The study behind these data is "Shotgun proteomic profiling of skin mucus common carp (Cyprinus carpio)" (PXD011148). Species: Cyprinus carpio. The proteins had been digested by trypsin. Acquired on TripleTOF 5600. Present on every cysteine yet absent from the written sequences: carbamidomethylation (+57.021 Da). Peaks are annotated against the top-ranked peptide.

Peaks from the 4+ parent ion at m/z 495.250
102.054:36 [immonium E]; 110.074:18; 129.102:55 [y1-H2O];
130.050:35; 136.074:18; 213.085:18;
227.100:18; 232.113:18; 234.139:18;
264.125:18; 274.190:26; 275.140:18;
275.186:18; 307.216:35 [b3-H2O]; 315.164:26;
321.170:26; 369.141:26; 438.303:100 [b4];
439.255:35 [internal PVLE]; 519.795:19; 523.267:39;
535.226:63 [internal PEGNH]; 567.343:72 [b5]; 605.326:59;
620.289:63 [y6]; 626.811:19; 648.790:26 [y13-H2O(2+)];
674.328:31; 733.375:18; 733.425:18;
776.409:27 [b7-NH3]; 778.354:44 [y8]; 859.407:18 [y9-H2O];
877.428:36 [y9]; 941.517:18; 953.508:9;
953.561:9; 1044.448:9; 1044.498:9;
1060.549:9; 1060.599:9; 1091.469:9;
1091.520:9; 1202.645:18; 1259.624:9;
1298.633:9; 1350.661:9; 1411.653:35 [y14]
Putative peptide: KPVLEPEGNHVSAPSDSSK (confidence 90%)
Modifications: none | Molecular formula: C84H136N24O31 | Theoretical neutral mass: 1976.9803 Da | Cleavages seen: 5 of 18 | Measured neutral mass: 1976.971 Da | Order not fixed by the main ion series: K1-L4, P6-H10, S12-A13, P14-K19